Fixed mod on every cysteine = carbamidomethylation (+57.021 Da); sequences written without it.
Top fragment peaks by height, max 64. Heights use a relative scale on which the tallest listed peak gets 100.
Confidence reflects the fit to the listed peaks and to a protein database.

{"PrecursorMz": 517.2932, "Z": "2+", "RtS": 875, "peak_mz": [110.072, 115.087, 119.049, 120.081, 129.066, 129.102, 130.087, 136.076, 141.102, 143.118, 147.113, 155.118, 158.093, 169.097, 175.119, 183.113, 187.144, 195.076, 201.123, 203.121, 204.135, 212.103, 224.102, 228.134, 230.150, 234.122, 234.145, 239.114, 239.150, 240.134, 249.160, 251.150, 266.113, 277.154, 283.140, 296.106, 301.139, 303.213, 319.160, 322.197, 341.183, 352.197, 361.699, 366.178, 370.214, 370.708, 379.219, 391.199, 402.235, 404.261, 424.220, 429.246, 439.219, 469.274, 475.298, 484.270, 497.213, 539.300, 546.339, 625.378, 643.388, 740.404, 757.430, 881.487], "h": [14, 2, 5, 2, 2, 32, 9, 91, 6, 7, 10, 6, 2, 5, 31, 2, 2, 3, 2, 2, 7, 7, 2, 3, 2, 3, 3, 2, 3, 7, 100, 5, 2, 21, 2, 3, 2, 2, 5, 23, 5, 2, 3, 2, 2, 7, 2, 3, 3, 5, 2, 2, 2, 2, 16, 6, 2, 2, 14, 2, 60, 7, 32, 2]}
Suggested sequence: YINPAATKR (99%)
Theoretical neutral mass: 1032.5716 Da; Error: +0.2 ppm; Explained intensity: 74%; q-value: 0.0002; Neutral mass: 1032.572 Da; Order taken from the database: Y1-I2
Fragment assignments:
a2 249.160
Imm-Y 136.076
y6 643.388
y7 757.430
y1 175.119
y6 2+ 322.197
b2 277.154
y4 475.298
y5 546.339
y7-NH3 740.404
internal PAA 240.134
y7-NH3 2+ 370.708
internal NP 212.103
internal PA-CO 141.102
internal PAAT 341.183
internal PA 169.097
y3 404.261
b3 391.199
internal IN 228.134
y1-NH3 158.093
y2 303.213
internal NPA 283.140
y6-H2O 625.378
internal PAATK 469.274
y7-H2O 2+ 370.214
y7 2+ 379.219
internal TK 230.150

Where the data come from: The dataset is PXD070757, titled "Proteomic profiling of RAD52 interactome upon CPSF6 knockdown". Species: Homo sapiens. Conditions of this sample: strain: HEK293T; material: cells; genotype: control shRNA; extract: anti-FLAG immunoprecipitation. The proteins underwent trypsin digestion. Spectra were recorded on Q Exactive using HCD fragmentation.